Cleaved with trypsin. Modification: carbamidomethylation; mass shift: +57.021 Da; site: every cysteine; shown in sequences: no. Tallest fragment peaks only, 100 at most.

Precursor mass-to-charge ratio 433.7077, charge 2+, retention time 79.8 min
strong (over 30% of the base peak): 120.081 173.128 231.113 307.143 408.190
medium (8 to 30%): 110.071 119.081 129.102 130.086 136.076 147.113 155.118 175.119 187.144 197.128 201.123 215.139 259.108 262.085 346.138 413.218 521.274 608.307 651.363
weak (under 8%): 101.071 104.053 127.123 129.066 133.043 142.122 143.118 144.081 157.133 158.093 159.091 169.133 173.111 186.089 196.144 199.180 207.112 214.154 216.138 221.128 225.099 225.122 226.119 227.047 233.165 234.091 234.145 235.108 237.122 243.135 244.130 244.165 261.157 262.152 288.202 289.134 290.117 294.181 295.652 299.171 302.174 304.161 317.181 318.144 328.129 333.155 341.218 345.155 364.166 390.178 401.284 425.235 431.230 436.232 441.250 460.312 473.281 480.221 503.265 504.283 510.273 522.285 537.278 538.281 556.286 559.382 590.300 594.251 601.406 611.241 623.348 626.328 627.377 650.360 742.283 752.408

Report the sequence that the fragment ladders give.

The precursor sits at m/z 433.7077 with charge 2+, so the neutral mass is 865.401 Da.

y fragments, read from the C-terminus, starting with one water and one proton (19.018):
y1 147.113: +128.095 = K
y2 307.143: +160.030 = C(+57.02)
y3 408.190: +101.047 = T
y4 521.274: +113.084 = L/I
y5 608.307: +87.033 = S
MH+ minus the last y ion: 258.10 = a gap consistent with E + E

b series from the N-terminal end, starting value H+ (1.007):
b2 259.108: +258.101 = a gap consistent with E + E
b3 346.138: +87.030 = S

Putting the steps together: [gap 258.101]SLTCK. This is not a full sequence. Each L may be isoleucine.

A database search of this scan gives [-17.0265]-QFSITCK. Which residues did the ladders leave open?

The gap of 258.101 is [-17.0265]-QF, calculated 258.100.
Whole peptide: calculated 865.400 Da, measured 865.401.

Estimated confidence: firm
Marked peaks: y1 = 147.11, y2 = 307.14, y3 = 408.19, y4 = 521.27, y5 = 608.31, b2 = 259.11, b3 = 346.14, y1-H2O = 129.10, y1-NH3 = 130.09, y2-H2O = 289.13, y2-NH3 = 290.12, y3-H2O = 390.18, y4-H2O = 503.27, y5-H2O = 590.30, y5-H2O^2+ = 295.65, b3-H2O = 328.13, a2 = 231.11, a3 = 318.14, int. SI-CO = 173.13, int. IT-CO = 187.14, int. IT-H2O = 197.13, int. SI = 201.12, int. FS-CO = 207.11, int. IT = 215.14, int. TC-CO = 234.09, int. FS = 235.11, int. TC = 262.09, Imm-Q = 101.07, Imm-F = 120.08, Imm-C(cam) = 133.04